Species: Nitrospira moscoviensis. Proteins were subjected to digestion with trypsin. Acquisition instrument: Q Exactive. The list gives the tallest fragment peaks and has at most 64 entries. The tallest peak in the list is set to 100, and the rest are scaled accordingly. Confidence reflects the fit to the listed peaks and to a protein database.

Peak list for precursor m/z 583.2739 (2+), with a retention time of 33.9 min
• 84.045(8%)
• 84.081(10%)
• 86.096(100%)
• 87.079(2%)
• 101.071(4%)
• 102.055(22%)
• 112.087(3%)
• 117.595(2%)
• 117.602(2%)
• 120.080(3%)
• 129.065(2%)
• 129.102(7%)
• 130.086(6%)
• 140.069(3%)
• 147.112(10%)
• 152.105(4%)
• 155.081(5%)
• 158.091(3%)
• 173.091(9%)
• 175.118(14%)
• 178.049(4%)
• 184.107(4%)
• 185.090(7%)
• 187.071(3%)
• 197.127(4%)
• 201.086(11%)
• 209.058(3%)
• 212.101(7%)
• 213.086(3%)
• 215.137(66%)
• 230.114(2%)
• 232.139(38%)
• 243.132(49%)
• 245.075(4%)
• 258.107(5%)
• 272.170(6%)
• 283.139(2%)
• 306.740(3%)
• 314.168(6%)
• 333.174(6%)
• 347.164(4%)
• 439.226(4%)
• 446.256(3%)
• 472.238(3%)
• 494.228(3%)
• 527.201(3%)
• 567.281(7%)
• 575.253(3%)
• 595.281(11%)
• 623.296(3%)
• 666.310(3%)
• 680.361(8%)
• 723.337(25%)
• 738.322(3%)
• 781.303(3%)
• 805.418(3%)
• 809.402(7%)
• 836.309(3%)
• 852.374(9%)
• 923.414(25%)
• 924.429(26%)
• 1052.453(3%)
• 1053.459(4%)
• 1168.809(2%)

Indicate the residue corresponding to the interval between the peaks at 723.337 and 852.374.
The spacing comes out at 129.037. That corresponds to glutamate (E), residue mass 129.043.

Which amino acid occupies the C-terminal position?
Arginine, R.

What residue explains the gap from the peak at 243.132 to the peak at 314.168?
It works out to 71.036, which fits alanine (A) (residue mass 71.037).

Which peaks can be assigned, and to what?
y1 = 175.118, y2 = 232.139, y3 = 347.164, y4 = 494.228, y5 = 595.281, y6 = 666.310, y7 = 723.337, y8 = 852.374, y9 = 923.414, y10 = 1052.453, b2 = 243.132, b3 = 314.168, y1-NH3 = 158.091, a2 = 215.137, internal-GA-CO = 101.071, internal-GA = 129.065, internal-AT-H2O = 155.081, internal-AT = 173.091, internal-EG = 187.071, internal-EA = 201.086, internal-GAT-H2O = 212.101, internal-GAT = 230.114, internal-AEG = 258.107, immonium E-H2O = 84.045, immonium L/I = 86.096, immonium E = 102.055, immonium R-NH3 = 112.087, immonium F = 120.080

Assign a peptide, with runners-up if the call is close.
LEAEGATFDGR (99%)

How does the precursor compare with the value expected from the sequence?
The calculated m/z is 583.2778, so the error is -6.7 ppm.

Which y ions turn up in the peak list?
y1, y2, y3, y4, y5, y6, y7, y8, y9 and y10.

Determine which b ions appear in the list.
b2 and b3.

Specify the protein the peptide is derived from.
Adenosyl-chloride synthase (NITMOv2_3319, A0A0K2GGF8), residues 123 to 133.